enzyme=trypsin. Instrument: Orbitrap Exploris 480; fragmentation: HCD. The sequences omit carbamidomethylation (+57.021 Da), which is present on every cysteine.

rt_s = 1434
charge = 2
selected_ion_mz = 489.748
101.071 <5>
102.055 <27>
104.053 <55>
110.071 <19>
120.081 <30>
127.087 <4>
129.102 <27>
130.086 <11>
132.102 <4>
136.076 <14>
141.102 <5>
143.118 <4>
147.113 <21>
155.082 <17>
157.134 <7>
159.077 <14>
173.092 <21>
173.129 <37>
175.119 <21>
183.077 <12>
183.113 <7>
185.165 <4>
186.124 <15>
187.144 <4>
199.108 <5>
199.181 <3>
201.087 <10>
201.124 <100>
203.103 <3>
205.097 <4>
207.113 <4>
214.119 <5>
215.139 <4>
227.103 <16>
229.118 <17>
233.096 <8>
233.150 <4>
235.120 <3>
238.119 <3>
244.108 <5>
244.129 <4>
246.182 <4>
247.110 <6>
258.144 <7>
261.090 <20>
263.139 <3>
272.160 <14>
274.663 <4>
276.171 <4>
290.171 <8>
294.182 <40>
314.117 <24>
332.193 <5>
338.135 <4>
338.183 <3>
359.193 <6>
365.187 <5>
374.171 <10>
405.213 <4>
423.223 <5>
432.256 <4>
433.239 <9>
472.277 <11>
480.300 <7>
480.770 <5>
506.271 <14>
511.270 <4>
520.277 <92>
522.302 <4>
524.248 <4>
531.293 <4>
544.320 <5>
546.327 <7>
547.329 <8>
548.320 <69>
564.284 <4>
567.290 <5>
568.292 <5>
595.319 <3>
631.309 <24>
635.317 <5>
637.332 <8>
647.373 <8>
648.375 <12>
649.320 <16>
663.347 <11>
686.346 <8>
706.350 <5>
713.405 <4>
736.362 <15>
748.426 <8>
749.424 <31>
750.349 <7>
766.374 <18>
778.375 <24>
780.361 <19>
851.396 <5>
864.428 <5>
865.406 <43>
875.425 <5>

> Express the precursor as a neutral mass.
First m/z − 1.00728, then × 2: 977.481 Da.

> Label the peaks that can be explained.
{"175.119": "y1 +R", "338.183": "y2 +Y", "548.320": "y4 +PI", "274.663": "y4^2+", "663.347": "y5 +D", "778.375": "y6 +D", "865.406": "y7 +S", "201.124": "b2 +LS", "531.293": "y4-17", "183.113": "b2-18", "173.129": "a2", "136.076": "Imm-Y"}

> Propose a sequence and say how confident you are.
* LSDDPIYR, probability 0.99
Looks chimeric with: EAMEPEFK, charge 2, m/z 490.72; its peaks: y1 147.113, b2 201.087, y2 294.182, y3 423.223, y4 520.277, y5 649.320, y6 780.361, y7 851.396